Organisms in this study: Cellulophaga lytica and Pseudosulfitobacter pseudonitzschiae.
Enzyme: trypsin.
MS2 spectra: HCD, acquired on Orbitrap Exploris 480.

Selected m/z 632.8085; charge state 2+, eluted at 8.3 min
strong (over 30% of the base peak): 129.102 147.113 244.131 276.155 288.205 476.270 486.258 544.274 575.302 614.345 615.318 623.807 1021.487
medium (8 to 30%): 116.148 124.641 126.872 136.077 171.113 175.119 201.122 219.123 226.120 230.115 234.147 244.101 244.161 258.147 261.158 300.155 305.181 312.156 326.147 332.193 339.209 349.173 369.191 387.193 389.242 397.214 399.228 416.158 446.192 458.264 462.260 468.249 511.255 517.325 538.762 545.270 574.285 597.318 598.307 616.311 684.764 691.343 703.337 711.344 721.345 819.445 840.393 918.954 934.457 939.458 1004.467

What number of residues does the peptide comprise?
A total of 11 residues.

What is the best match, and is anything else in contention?
DKSDKFPDANK
Match probability: 90%

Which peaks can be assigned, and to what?
- 129.102: y1-H2O
- 1021.487: y9
- 244.131: b2
- 623.807: prec-H2O^2
- 575.302: y10^2
- 147.113: y1
- 544.274: y5
- 332.193: y3
- 691.343: y6
- 226.120: b2-H2O
- 934.457: y8
- 1004.467: b9
- 261.158: y2
- 703.337: b6-H2O
- 574.285: b5
- 446.192: b4
- 721.345: b6
- 511.255: y9^2
- 819.445: y7

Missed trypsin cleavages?
The number of missed sites is 2: after K2 and K5.

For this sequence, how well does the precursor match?
Taking 632.8120 as the calculated m/z, the error equals -5.6 ppm.

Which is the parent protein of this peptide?
TonB-dependent receptor plug (Celly_2352, F0RGW7, Cellulophaga lytica), residues 594 to 604.

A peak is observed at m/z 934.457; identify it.
It is y8 at m/z 934.457: the last 8 residues (DKFPDANK), charge 1+.